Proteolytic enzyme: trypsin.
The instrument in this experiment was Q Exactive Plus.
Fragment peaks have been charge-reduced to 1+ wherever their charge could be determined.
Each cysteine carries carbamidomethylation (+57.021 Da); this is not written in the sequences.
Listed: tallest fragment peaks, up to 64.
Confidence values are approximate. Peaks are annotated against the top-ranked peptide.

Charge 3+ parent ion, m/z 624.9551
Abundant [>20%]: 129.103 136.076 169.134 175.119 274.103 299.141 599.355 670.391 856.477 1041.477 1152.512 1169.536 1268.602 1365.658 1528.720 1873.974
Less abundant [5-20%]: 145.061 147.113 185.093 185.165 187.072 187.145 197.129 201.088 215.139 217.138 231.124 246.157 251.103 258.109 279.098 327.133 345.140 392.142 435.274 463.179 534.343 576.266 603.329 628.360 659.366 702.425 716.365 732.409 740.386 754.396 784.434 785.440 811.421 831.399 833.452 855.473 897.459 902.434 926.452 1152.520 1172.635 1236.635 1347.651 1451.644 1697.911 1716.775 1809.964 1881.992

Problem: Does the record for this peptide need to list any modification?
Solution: Nope.

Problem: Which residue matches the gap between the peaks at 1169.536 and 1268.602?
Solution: A gap of 99.066 fits valine (V), residue mass 99.068.

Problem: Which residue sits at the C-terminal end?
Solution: Arginine, R.

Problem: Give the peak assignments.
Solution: 175.119 (y1) | 603.329 (y4) | 740.386 (y5) | 811.421 (y6) | 926.452 (y7) | 1041.477 (y8) | 1169.536 (y9) | 1268.602 (y10) | 1365.658 (y11) | 1528.720 (y12) | 145.061 (b2) | 274.103 (b3) | 345.140 (b4) | 1152.512 (y9-NH3) | 576.266 (y9-H2O++) | 1347.651 (y11-H2O) | 327.133 (b4-H2O) | 169.134 (int PV-CO) | 187.072 (int GE) | 197.129 (int PV) | 201.088 (int EA) | 258.109 (int GEA) | 136.076 (imm Y)

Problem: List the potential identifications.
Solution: SGEAYPVQDDAHWLER (almost certain, 99%)